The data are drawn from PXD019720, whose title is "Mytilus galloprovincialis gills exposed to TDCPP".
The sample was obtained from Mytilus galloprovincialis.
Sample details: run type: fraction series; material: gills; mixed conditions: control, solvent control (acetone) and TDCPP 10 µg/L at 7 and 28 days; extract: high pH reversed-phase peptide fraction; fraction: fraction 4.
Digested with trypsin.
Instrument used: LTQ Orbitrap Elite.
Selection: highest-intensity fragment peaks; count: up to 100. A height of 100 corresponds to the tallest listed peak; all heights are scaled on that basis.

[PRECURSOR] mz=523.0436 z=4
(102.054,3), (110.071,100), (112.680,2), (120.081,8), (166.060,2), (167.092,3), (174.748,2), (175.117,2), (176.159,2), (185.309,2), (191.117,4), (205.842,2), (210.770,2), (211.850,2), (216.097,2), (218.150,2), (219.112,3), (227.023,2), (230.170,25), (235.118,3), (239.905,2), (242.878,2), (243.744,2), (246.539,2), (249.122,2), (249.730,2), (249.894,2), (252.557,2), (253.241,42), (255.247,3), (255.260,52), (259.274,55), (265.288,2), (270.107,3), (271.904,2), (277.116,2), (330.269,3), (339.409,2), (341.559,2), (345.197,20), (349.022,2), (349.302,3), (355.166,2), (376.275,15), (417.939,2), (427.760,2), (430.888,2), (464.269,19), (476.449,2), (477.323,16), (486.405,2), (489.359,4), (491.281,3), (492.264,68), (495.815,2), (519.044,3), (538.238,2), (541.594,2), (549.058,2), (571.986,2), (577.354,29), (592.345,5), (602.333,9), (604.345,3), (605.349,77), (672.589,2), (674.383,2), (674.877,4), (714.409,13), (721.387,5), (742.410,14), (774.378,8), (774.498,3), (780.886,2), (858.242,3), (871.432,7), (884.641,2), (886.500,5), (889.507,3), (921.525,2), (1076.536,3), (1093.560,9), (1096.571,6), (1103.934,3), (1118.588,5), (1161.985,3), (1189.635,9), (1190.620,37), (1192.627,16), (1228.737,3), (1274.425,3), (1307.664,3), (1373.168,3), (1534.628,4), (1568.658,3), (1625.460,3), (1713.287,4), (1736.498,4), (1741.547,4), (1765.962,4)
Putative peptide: [TMT6plex]-DFLHPGDK[TMT6plex]EDTK[TMT6plex]
Estimated confidence: confident, 99%
Modified residues: a TMT 6/10/11-plex tag on the N-terminus, a TMT 6/10/11-plex tag on K8 and a TMT 6/10/11-plex tag on K12; Formula: C85[13C]12H152N19[15N]3O28; Matched intensity: 52%; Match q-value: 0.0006; Source protein: Solute carrier family 66 member 2 (MGAL_10B059205, A0A8B6E042); Species: Mytilus galloprovincialis
Peak annotations: {"102.05": "immonium E", "110.07": "immonium H", "120.08": "immonium F", "230.17": "intact tag", "235.12": "internal HP", "270.11": "internal PGD", "345.20": "b1", "376.28": "y1", "464.27": "a2", "477.32": "y2", "492.26": "b2", "577.35": "a3", "592.35": "y3", "602.33": "internal DK[TMT6plex]E", "605.35": "b3", "674.38": "y8 2+", "714.41": "a4", "721.39": "y4", "742.41": "b4", "871.43": "internal PGDK[TMT6plex]ED"}